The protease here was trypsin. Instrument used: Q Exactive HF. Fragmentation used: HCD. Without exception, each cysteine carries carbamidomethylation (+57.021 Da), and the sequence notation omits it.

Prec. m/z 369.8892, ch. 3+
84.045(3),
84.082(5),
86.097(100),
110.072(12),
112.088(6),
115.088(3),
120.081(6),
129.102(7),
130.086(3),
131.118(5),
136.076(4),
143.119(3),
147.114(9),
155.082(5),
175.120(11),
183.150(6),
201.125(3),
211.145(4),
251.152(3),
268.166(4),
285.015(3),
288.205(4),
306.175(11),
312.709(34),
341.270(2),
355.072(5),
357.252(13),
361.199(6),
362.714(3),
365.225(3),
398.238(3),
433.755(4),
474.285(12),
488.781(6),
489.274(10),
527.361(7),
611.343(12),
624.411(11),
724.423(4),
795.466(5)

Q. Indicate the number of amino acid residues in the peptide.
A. The peptide has 9 residues.

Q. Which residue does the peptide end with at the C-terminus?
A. It is arginine (R).

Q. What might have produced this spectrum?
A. IQAALHLWR, probability 99%

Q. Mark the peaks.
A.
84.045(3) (Q-NH3 immonium),
84.082(5) (?),
86.097(100) (L/I immonium),
110.072(12) (H immonium),
112.088(6) (R-NH3 immonium),
115.088(3) (?),
120.081(6) (?),
129.102(7) (?),
130.086(3) (?),
131.118(5) (?),
136.076(4) (?),
143.119(3) (?),
147.114(9) (?),
155.082(5) (?),
175.120(11) (y1),
183.150(6) (?),
201.125(3) (?),
211.145(4) (?),
251.152(3) (LH internal),
268.166(4) (?),
285.015(3) (?),
288.205(4) (?),
306.175(11) (y4++),
312.709(34) (?),
341.270(2) (?),
355.072(5) (?),
357.252(13) (?),
361.199(6) (y2),
362.714(3) (y5++),
365.225(3) (b7-H2O++),
398.238(3) (y6++),
433.755(4) (y7++),
474.285(12) (y3),
488.781(6) (?),
489.274(10) (y8-NH3++),
527.361(7) (?),
611.343(12) (y4),
624.411(11) (?),
724.423(4) (y5),
795.466(5) (y6)
Probable second peptide in the scan: LPGIPIK/2 at m/z 369.25, with 147.114 -> y1; 211.145 -> b2; 268.166 -> b3; 357.252 -> y3; 527.361 -> y5; 624.411 -> y6